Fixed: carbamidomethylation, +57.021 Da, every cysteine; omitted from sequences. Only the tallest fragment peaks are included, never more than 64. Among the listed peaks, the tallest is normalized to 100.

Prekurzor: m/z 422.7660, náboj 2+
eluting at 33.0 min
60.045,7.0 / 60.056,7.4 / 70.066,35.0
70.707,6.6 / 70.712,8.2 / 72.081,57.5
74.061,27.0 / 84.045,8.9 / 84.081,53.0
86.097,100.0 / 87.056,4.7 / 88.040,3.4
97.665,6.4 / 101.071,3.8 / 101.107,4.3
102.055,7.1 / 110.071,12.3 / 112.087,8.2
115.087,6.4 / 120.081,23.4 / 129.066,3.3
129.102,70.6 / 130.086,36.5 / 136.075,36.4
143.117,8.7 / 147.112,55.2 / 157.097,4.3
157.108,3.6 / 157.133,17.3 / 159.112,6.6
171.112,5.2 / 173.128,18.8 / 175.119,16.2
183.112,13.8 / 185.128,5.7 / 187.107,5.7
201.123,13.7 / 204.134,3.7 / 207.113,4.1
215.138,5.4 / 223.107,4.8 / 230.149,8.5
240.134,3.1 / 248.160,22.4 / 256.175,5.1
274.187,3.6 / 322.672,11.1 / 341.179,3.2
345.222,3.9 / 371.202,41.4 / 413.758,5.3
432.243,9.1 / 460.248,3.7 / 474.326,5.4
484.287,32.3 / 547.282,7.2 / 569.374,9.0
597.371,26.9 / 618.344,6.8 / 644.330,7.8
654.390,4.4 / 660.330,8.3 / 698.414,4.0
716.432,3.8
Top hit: RVDLLTK
Reliability: 95%
Also possible: -
PTMs: none; Chemical formula: C37H69N11O11; Theoretical neutral mass: 843.5178 Da; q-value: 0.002; Precursor neutral mass: 843.517 Da; Stretches of unproven order: R1-V2
Marked peaks:
60.045,7.0 ? / 60.056,7.4 ? / 70.066,35.0 ?
70.707,6.6 ? / 70.712,8.2 ? / 72.081,57.5 immonium V
74.061,27.0 immonium T / 84.045,8.9 ? / 84.081,53.0 immonium K-NH3
86.097,100.0 immonium L/I / 87.056,4.7 ? / 88.040,3.4 immonium D
97.665,6.4 ? / 101.071,3.8 ? / 101.107,4.3 immonium K
102.055,7.1 ? / 110.071,12.3 ? / 112.087,8.2 immonium R-NH3
115.087,6.4 ? / 120.081,23.4 ? / 129.066,3.3 ?
129.102,70.6 y1-H2O / 130.086,36.5 y1-NH3 / 136.075,36.4 ?
143.117,8.7 ? / 147.112,55.2 y1 / 157.097,4.3 ?
157.108,3.6 ? / 157.133,17.3 ? / 159.112,6.6 ?
171.112,5.2 ? / 173.128,18.8 ? / 175.119,16.2 ?
183.112,13.8 ? / 185.128,5.7 ? / 187.107,5.7 ?
201.123,13.7 ? / 204.134,3.7 ? / 207.113,4.1 ?
215.138,5.4 internal LT / 223.107,4.8 ? / 230.149,8.5 y2-H2O
240.134,3.1 ? / 248.160,22.4 y2 / 256.175,5.1 b2
274.187,3.6 ? / 322.672,11.1 ? / 341.179,3.2 ?
345.222,3.9 ? / 371.202,41.4 b3 / 413.758,5.3 p-H2O^2+
432.243,9.1 ? / 460.248,3.7 ? / 474.326,5.4 y4
484.287,32.3 b4 / 547.282,7.2 ? / 569.374,9.0 a5
597.371,26.9 b5 / 618.344,6.8 ? / 644.330,7.8 ?
654.390,4.4 ? / 660.330,8.3 ? / 698.414,4.0 b6
716.432,3.8 ?

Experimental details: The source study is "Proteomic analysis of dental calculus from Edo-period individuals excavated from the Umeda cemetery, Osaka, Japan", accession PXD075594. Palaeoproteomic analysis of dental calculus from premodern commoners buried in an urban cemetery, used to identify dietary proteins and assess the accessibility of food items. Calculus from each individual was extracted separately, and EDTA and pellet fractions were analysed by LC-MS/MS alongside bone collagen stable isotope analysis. Experimental condition: organism: Homo sapiens; material: dental calculus (archaeological). Proteins were subjected to digestion with trypsin. Spectra from Q Exactive Plus, fragmentation method HCD.